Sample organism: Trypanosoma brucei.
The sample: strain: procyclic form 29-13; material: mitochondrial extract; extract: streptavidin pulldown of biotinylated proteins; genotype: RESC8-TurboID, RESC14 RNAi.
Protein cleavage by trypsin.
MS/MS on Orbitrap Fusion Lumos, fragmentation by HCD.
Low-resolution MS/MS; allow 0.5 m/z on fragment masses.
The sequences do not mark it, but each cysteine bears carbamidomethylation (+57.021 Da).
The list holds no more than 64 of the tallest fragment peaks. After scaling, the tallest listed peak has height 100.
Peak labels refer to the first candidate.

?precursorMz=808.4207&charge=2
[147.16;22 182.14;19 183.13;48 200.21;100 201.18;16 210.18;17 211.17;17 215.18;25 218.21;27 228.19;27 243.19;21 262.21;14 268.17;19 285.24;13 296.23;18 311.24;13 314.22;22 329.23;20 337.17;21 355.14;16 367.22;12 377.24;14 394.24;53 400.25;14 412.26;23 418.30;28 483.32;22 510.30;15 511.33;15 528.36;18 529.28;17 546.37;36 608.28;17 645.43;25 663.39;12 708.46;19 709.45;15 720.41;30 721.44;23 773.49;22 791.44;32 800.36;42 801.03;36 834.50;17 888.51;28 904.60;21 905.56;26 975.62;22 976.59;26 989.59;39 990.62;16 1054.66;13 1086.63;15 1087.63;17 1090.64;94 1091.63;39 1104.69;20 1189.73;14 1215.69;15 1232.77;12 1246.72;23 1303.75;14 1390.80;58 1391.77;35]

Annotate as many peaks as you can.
[(147.16, "y1"), (262.21, "y2"), (377.24, "y3"), (663.39, "y6"), (720.41, "y7"), (904.60, "y9"), (975.62, "y10"), (243.19, "b2"), (314.22, "b3"), (1086.63, "y11-NH3"), (296.23, "b3-H2O"), (367.22, "b4-H2O"), (215.18, "a2"), (800.36, "precursor-NH3(2+)")]

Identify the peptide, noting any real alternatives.
ELAAQQAALGSAKDDK (prob. 99%)

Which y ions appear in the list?
y1, y2, y3, y6, y7, y9 and y10.